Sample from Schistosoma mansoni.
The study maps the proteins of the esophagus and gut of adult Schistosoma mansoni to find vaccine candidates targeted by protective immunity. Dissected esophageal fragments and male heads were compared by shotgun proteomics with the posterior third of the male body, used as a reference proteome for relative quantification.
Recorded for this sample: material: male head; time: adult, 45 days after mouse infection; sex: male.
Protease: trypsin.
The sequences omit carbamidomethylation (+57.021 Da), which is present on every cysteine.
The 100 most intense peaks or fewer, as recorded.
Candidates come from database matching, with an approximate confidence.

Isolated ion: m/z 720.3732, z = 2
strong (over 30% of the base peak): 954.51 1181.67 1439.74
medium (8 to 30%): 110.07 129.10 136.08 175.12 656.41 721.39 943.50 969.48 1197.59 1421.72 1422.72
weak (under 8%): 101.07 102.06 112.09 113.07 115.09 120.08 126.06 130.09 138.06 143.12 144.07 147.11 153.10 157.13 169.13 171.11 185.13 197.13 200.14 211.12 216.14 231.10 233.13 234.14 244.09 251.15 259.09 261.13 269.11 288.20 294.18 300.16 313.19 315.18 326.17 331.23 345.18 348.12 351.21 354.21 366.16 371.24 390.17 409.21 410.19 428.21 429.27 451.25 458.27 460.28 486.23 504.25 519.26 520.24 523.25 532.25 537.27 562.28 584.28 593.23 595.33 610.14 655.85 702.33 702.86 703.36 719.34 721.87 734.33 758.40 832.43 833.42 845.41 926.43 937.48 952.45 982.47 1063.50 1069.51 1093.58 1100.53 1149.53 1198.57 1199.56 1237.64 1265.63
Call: EEARPVYHSPVR
Certainty: 99%
Competing matches: none
PTMs: none | Molecular formula: C63H98N20O19 | Precursor error: +0.1 ppm | Cleavages seen: 8 of 11 | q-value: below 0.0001 | Neutral mass: 1438.732 Da
Peak identities:
ion	m/z
y1	175.12
y3	371.24
y4	458.27
y5	595.33
y6	758.40
y8	954.51
y10	1181.67
y11++	655.85
b2	259.09
b4	486.23
b7	845.41
b8	982.47
b9	1069.51
b11	1265.63
y3-NH3	354.21
y8-NH3	937.48
y9-NH3	1093.58
b10-NH3	1149.53
a1	102.06
a2	231.10
a11	1237.64
prec	1439.74
internal PVYHS	584.28
imm(H)	110.07
imm(R-NH3)	112.09
imm(Y)	136.08
Further peaks fit a co-eluting peptide: KLPMHLQSSQNR (2+, m/z 719.88): y4 504.25, y7 832.43, y8 969.48, y9 1100.53